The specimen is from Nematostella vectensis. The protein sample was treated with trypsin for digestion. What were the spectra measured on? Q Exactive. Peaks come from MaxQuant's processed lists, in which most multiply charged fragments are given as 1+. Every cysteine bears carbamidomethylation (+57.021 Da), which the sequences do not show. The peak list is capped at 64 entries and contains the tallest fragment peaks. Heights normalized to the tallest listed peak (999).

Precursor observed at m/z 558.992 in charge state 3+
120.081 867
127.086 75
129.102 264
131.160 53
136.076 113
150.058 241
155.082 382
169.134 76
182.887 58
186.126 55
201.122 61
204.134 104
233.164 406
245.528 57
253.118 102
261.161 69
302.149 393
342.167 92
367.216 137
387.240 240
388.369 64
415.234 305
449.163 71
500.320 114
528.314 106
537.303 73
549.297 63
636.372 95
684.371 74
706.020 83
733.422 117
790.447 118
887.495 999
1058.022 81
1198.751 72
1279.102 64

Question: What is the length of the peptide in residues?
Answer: 16 residues.

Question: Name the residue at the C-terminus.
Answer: Lysine (K)

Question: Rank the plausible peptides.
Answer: FLPGFLLPGPVGYIGK (0.99)

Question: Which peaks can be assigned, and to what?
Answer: 120.081 -> Imm-F; 127.086 -> internal-PG-CO; 129.102 -> y1-H2O; 136.076 -> Imm-Y; 155.082 -> internal-PG; 186.126 -> y2-H2O; 204.134 -> y2; 233.164 -> a2; 261.161 -> b2; 302.149 -> internal-PGF; 367.216 -> y7²⁺; 387.240 -> a4; 415.234 -> b4; 537.303 -> y5; 636.372 -> y6; 733.422 -> y7; 790.447 -> y8; 887.495 -> y9